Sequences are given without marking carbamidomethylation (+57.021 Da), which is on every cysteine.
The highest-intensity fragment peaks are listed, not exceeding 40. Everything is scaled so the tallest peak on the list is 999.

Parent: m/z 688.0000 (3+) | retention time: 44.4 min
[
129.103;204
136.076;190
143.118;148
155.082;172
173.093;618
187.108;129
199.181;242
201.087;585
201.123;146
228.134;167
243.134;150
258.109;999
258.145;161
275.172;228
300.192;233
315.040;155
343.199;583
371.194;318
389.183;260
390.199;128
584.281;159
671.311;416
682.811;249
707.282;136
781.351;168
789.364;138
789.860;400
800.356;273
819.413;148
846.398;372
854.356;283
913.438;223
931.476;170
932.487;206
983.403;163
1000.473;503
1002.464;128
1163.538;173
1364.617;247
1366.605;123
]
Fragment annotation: y2+ +QK (275.17), y3+ +D (390.20), y5+ +GH (584.28), y6+ +S (671.31), y7+ +E (800.36), y8+ +L (913.44), y9+ +S (1000.47), y10+ +Y (1163.54), y12+ +SN (1364.62), y12++ (682.81), y14++ +N[Deamidated]V (789.86), y15++ +I (846.40), b2+ +AE (201.09), b3+ +G (258.11), b4+ +L (371.19), y1-H2O+ (129.10), y2-NH3+ (258.15), y14-NH3++ (781.35), a2+ (173.09), a4+ (343.20), int VS (187.11), int SL (201.12), int LE (243.13), imm Y (136.08)
Best hit: AEGLIN[Deamidated]VSNYSLESGHDQK (confidence 98%)
Modifications: deamidation on N6; Calculated mass: 2060.9651 Da; Precursor error: +6.3 ppm; Protein match: Connector enhancer of kinase suppressor of ras 1 (CNKSR1, Q969H4); Protein positions: 447-465; Measured neutral mass: 2060.978 Da; Stretches of unproven order: A1-E2, N6-V7, S8-N9, G15-H16, Q18-K19

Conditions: Species of origin: Homo sapiens. Digested with trypsin. Frag. method: HCD.